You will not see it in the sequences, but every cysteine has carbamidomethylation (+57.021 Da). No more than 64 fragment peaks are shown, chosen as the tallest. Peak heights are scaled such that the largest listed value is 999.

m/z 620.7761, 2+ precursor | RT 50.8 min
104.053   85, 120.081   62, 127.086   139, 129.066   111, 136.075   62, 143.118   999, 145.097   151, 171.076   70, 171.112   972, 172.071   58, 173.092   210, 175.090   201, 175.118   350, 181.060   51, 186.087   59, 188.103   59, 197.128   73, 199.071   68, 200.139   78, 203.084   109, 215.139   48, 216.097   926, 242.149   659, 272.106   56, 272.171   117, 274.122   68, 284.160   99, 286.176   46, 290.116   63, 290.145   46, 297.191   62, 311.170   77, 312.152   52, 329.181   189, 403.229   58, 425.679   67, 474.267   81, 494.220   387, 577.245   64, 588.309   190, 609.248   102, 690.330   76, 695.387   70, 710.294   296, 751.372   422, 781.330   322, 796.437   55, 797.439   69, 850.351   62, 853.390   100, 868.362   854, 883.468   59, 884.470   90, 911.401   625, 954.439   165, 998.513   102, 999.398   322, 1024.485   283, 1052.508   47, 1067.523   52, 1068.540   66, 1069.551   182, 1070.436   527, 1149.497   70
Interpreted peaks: y1 +R (175.118); y4 +GMM (494.220); y5 +D (609.248); y6 +T (710.294); y7 +A (781.330); y8 +S (868.362); y9 +M (999.398); y10 +A (1070.436); b2 +AV (171.112); b3 +A (242.149); y8-18 (850.351); y8-18^2+ (425.679); a2 (143.118); int. AT-28 (145.097); int. AT (173.092); int. AM-28 (175.090); int. AM (203.084); int. AMS-18 (272.106); int. AMS (290.116); imm(M) (104.053)
Best candidate: AVAMSATDGMMR (99%)
Theoretical neutral mass: 1239.5410 Da
Precursor mass error: -2.7 ppm
Share of listed intensity explained: 55%
Bond coverage: 8 of 11
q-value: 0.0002
Protein match: ATP synthase subunit beta, chloroplastic (atpB, P06284)
Organism: Marchantia polymorpha
Measured neutral mass: 1239.538 Da

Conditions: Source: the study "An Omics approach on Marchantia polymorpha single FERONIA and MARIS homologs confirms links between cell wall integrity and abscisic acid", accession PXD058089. Sample: Marchantia polymorpha. Recorded for this sample: run type: fraction series; material: thallus with rhizoids; pooled conditions: Tak-1, Tak-2, Mpfer-1, Mpmri-1; extract: strong cation exchange fractionation; fraction: SCX fraction 5. Proteins were digested with trypsin. MS2 spectra: HCD, acquired on Q Exactive Plus.